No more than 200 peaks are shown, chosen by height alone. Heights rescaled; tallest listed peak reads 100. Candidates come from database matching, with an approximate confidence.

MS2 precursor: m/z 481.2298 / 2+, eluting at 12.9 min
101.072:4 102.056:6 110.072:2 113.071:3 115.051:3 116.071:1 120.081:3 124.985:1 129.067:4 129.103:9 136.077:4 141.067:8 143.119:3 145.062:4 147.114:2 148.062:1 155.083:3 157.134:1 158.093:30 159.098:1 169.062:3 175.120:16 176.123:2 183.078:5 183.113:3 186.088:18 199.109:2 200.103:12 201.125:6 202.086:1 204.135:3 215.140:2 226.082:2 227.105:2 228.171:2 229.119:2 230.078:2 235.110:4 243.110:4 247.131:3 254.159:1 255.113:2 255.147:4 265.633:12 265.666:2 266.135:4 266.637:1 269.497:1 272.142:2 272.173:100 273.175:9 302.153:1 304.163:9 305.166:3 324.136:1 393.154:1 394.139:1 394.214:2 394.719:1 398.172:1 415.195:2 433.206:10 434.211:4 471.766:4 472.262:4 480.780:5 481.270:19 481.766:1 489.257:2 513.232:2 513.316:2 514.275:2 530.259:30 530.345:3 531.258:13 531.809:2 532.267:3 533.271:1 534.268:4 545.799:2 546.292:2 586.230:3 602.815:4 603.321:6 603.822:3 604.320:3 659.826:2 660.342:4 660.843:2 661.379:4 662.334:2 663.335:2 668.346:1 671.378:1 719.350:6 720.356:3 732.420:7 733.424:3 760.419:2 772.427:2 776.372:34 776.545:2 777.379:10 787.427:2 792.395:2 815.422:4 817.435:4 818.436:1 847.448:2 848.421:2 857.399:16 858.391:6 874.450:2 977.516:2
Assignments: y1 at 175.120, y2 at 272.173, y4 at 534.268, y5 at 662.334, y6 at 719.350, y7 at 776.372, b2 at 186.088, b3 at 243.110, y2-NH3 at 255.147, b2-NH3 at 169.062, b3-NH3 at 226.082, a2 at 158.093, internal-GG at 115.051, internal-AG at 129.067, immonium Q at 101.072, immonium F at 120.081, a2 isotope at 159.098, y1 isotope at 176.123, y2 isotope at 273.175, y5 isotope at 663.335, y6 isotope at 720.356, y7 isotope at 777.379
Proposed sequence: NAGGQFDPR, 99%
Modifications: none; Monoisotopic mass: 960.4413 Da; Bonds covered: 6 of 8; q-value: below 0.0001; Neutral mass: 960.445 Da; Residues the ladder does not order: N1-A2, F6-D7

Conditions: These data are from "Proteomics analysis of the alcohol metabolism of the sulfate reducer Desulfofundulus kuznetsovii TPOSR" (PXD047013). The sample originates from Desulfofundulus sp. TPOSR. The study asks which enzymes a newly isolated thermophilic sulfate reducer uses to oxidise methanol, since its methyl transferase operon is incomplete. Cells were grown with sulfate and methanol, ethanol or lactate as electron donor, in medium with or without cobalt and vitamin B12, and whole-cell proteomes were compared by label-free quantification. The sample: strain: TPOSR (DSM 110707); genome: GCF_011393055.1; material: cells; treatment: lactate (20 mM) as electron donor; time: mid-exponential phase. Digestion protease: trypsin. Fragmentation: HCD; instrument: Orbitrap Exploris 480.